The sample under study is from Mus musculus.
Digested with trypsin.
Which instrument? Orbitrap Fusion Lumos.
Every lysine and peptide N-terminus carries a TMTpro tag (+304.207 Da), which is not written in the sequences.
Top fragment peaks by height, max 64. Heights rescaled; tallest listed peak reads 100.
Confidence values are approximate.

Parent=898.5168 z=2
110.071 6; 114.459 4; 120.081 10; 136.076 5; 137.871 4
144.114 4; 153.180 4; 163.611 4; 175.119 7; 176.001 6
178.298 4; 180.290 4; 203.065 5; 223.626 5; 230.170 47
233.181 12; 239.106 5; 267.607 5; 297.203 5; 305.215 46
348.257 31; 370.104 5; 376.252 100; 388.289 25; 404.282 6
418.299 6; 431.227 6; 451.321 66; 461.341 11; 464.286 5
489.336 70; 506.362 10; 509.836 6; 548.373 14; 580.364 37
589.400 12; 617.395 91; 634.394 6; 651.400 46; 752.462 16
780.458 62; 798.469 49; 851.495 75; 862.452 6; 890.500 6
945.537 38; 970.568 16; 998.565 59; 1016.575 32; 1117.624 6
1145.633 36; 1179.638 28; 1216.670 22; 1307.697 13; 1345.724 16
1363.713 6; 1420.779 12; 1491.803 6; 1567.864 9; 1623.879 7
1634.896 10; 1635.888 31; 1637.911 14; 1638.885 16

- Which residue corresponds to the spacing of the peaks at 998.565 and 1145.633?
  The spacing of 147.068 matches phenylalanine (F), whose residue mass is 147.068.

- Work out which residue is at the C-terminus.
  Residue: lysine (K).

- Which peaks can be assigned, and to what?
  y1 (451.321), y2 (580.364), y3 (651.400), y4 (798.469), y5 (945.537), y6 (1016.575), y7 (1179.638), y8 (1307.697), y9 (1420.779), b1 (376.252), b2 (489.336), b3 (617.395), b4 (780.458), b5 (851.495), b6 (998.565), b7 (1145.633), b8 (1216.670), b9 (1345.724), a1 (348.257), a2 (461.341), a3 (589.400), a4 (752.462), a6 (970.568), imm(F) (120.081), imm(Y) (136.076), intact tag (305.215)

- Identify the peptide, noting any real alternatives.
  ALQYAFFAEK - 0.99

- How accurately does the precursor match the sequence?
  Theory gives m/z 898.5156; the error is then +1.4 ppm.

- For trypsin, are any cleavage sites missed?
  No missed cleavages.

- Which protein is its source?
  Peroxisomal bifunctional enzyme (Ehhadh, Q9DBM2), residues 265 to 274.

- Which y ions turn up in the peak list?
  y1, y2, y3, y4, y5, y6, y7, y8 and y9.